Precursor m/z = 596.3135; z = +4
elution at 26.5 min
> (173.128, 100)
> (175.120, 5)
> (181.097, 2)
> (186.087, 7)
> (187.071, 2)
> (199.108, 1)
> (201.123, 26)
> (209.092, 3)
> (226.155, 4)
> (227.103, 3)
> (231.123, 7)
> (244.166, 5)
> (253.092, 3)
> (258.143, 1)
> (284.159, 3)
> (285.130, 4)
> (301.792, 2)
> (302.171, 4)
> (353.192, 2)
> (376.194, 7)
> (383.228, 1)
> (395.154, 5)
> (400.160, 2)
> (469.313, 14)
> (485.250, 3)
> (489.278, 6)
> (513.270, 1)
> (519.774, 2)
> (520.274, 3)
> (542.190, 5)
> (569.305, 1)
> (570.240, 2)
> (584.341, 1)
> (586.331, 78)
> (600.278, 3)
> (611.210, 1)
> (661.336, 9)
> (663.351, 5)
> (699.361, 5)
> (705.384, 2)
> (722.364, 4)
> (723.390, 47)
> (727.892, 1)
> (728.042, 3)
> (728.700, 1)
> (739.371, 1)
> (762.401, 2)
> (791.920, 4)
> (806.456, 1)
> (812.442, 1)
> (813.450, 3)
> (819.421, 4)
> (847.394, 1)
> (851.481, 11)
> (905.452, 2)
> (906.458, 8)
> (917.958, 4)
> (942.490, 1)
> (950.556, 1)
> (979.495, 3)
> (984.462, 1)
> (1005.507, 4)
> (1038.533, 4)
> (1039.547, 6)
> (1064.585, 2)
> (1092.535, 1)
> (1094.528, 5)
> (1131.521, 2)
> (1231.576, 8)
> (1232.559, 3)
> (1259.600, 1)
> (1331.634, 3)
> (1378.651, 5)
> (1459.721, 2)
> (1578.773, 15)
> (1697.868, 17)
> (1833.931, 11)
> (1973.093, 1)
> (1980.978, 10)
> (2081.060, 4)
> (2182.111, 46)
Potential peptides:
1) TVTVFHDKENFNVKHPLSNR: near certain
Modified residues: none; Calculated monoisotopic mass: 2381.2240 Da; Mass error: +0.4 ppm; Intensity explained: 67%; Bonds covered: 15 of 19; Protein match: Uncharacterized protein (SMACR_04973, A0A8S8ZAG3); Protein's organism: Sordaria macrospora
Assignments: 173.128 (a2), 586.331 (y5), 723.390 (y6), 2182.111 (y18), 201.123 (b2), 1697.868 (y14), 851.481 (y7), 661.336 (y16 3+), 376.194 (y3), 489.278 (y4), 663.351 (y11 2+), 175.120 (y1), 917.958 (y15 2+), 302.171 (b3), 2081.060 (y17), 791.920 (y13 2+), 1038.533 (b18-H2O 2+), 284.159 (b3-H2O), 253.092 (HD internal), 728.042 (y18 3+), 485.250 (TVFH internal), 400.160 (FHD internal), 353.192 (y6-H2O 2+), 1064.585 (y9), 705.384 (y6-H2O), 383.228 (b4-H2O), 950.556 (y8), 569.305 (y5-NH3), 258.143 (KE internal)

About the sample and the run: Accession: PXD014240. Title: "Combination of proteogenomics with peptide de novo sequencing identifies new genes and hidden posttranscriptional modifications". Sampled organism(s): Sordaria macrospora. Experimental condition: strain: R19027 (wild type); genotype: wild type; genome: PRJNA391581; material: mycelium; time: 7 days; medium: BMM liquid medium; method: trypsin digestion, pH 8. Protein cleavage by trypsin.